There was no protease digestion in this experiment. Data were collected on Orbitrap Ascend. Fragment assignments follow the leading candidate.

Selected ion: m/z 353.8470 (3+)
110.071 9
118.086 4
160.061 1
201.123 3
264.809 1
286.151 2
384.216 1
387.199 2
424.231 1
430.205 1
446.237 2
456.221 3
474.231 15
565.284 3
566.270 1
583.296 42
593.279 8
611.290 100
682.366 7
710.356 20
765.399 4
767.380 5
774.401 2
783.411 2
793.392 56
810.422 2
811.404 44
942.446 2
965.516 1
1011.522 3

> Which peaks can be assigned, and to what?
y1 (118.086); b2 (286.151); b3 (387.199); b4 (474.231); b5 (611.290); b6 (710.356); b7 (811.404); b8 (942.446); b4-H2O (456.221); b5-H2O (593.279); b7-H2O (793.392); a4 (446.237); a5 (583.296); a6 (682.366); a7 (783.411); internal VT (201.123); imm. H (110.071)

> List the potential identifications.
RETSHVTMV (very high)

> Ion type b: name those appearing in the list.
b2, b3, b4, b5, b6, b7 and b8.

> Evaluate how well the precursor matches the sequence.
We calculate m/z 353.8466, so the error is +1.2 ppm.

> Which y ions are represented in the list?
y1.

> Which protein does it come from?
E3 ubiquitin-protein transferase MAEA (MAEA, Q7L5Y9), residues 42 to 50.